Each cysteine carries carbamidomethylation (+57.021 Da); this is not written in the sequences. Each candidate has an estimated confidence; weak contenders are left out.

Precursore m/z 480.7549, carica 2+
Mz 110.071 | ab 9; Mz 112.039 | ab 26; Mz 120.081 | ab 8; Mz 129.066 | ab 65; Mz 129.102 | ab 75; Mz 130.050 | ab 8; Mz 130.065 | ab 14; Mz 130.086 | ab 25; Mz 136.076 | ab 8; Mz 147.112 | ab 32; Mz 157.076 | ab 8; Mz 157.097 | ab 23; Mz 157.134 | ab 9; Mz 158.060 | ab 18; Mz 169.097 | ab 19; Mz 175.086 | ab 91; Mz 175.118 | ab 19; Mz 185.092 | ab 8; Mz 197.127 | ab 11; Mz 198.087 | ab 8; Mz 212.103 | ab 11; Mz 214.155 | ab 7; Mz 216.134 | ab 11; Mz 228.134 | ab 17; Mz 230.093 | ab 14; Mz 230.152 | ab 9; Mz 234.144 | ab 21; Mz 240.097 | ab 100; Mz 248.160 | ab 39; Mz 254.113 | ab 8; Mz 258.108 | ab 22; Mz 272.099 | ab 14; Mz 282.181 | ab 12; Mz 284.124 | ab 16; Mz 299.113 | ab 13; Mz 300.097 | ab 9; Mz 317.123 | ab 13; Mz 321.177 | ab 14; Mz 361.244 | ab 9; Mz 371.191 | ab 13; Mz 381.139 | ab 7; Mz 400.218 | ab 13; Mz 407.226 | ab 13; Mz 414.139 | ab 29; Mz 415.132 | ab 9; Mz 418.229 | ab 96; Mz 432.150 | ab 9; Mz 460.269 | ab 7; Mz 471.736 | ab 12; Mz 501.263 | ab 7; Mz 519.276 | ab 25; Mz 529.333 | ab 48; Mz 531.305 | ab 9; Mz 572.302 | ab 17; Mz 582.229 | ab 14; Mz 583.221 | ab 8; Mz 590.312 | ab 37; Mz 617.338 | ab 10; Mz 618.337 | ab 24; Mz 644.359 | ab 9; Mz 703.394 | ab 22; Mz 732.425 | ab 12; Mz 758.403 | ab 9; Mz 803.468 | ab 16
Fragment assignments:
mz,ion
147.112,y1
234.144,y2
321.177,y3
418.229,y4
519.276,y5
590.312,y6
703.394,y7
130.050,b1
258.108,b2
371.191,b3
129.102,y1-H2O
130.086,y1-NH3
216.134,y2-H2O
400.218,y4-H2O
501.263,y5-H2O
572.302,y6-H2O
407.226,y8-H2O^2
240.097,b2-H2O
Best hit: [Acetyl]-SQLATPSSK (secure)
Formula: C40H69N11O16; Monoisotopic mass: 959.4924 Da; Precursor mass error: +3.0 ppm; Explained intensity: 42%; Bond coverage: 8 of 8; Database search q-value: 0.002; Order not shown by the fragments: none

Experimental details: Protease for the digest: trypsin. These are HCD spectra acquired on Q Exactive.